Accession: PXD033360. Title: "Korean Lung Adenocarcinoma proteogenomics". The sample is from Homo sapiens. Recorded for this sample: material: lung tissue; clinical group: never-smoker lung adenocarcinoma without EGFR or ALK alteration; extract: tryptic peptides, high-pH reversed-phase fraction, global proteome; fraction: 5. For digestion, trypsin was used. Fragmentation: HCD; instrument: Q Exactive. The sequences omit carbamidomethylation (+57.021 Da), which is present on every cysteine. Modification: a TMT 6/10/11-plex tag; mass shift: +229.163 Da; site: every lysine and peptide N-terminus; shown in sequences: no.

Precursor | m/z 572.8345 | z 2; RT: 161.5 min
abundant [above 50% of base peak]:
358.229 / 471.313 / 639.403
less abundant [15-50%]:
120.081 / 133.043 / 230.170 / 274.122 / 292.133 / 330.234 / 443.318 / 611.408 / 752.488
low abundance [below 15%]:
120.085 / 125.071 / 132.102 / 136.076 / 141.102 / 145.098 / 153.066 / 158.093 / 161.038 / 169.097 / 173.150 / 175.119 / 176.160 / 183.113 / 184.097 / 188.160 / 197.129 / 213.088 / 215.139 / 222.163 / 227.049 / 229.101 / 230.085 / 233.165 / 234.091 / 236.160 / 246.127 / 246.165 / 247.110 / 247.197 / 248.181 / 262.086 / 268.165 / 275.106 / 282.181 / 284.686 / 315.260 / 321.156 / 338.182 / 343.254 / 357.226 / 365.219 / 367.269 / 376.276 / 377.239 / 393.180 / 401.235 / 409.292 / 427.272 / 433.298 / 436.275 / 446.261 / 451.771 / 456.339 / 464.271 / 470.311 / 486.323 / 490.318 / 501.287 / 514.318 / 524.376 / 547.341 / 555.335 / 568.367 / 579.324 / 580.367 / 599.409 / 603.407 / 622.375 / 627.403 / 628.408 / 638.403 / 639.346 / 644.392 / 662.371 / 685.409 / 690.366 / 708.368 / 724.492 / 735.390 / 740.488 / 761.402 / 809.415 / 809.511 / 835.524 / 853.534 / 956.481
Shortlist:
* QIPAITCI - confident, 99%
Mods: only the fixed ones
Chemical formula: C48[13C]4H90N11[15N]O14S
Theoretical neutral mass: 1143.6525 Da
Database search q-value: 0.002
From protein: Ras GTPase-activating-like protein IQGAP1 (IQGAP1, P46940)
Protein positions: 775-782
Species: Homo sapiens
Precursor neutral mass: 1143.654 Da
Residues whose order the peaks leave open: none
What each peak is:
* 471.313 = b2
* 639.403 = b4
* 358.229 = b1
* 230.170 = whole tag
* 292.133 = y2
* 752.488 = b5
* 133.043 = imm. C(cam)
* 611.408 = a4
* 443.318 = a2
* 330.234 = a1
* 274.122 = y2-18
* 262.086 = internal-TC
* 724.492 = a5
* 835.524 = b6-18
* 568.367 = b3
* 169.097 = internal-PA
* 234.091 = internal-TC-28
* 853.534 = b6
* 197.129 = internal-IT-18
* 141.102 = internal-PA-28
* 282.181 = internal-IPA
* 393.180 = y3
* 132.102 = y1
* 215.139 = internal-IT
* 622.375 = b4-17